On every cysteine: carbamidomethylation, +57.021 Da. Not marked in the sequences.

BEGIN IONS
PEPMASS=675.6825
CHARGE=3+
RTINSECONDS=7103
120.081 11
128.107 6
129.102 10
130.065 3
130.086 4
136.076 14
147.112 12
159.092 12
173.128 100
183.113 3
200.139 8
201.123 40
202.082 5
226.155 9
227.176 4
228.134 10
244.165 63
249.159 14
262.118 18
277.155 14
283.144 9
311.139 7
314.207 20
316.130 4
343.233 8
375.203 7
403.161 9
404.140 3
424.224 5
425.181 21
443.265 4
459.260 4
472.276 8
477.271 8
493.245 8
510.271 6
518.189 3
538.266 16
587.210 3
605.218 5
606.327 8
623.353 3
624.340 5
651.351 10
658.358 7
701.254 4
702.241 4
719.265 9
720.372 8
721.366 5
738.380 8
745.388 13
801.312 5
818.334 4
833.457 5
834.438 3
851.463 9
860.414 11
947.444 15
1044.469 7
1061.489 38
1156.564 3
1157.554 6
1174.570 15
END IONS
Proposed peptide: SIIYFNILNSDSWEVPK, 99%
Modifications: none
Molecular formula: C95H141N21O28
Theoretical neutral mass: 2024.0255 Da
Precursor error: +0.1 ppm
Share of listed intensity explained: 89%
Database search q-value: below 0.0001
Order not fixed by the main ion series: S1-I2
Ion assignments: {"120.081": "imm F", "129.102": "y_1-H2O", "130.086": "y_1-NH3", "136.076": "imm Y", "147.112": "y_1", "159.092": "imm W", "173.128": "a_2", "183.113": "b_2-H2O", "200.139": "NI-CO internal", "201.123": "b_2", "202.082": "NS internal", "226.155": "y_2-H2O", "227.176": "II internal", "228.134": "NI internal", "244.165": "y_2", "249.159": "IY-CO internal", "262.118": "FN internal", "277.155": "IY internal", "283.144": "YF-CO internal", "311.139": "YF internal", "314.207": "b_3", "316.130": "WE internal", "343.233": "y_3", "375.203": "FNI internal", "403.161": "SWE internal", "404.140": "NSDS internal", "424.224": "IYF internal", "425.181": "YFN internal", "459.260": "b_4-H2O", "472.276": "y_4", "477.271": "b_4", "518.189": "DSWE internal", "538.266": "IYFN internal", "606.327": "b_5-H2O", "624.340": "b_5", "658.358": "y_5", "720.372": "b_6-H2O", "738.380": "b_6", "745.388": "y_6", "833.457": "b_7-H2O", "834.438": "b_7-NH3", "851.463": "b_7", "860.414": "y_7", "947.444": "y_8", "1044.469": "y_9-NH3", "1061.489": "y_9", "1156.564": "y_10-H2O", "1157.554": "y_10-NH3", "1174.570": "y_10"}

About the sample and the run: Digested with trypsin. Instrument = Orbitrap Exploris 480; fragmentation = HCD.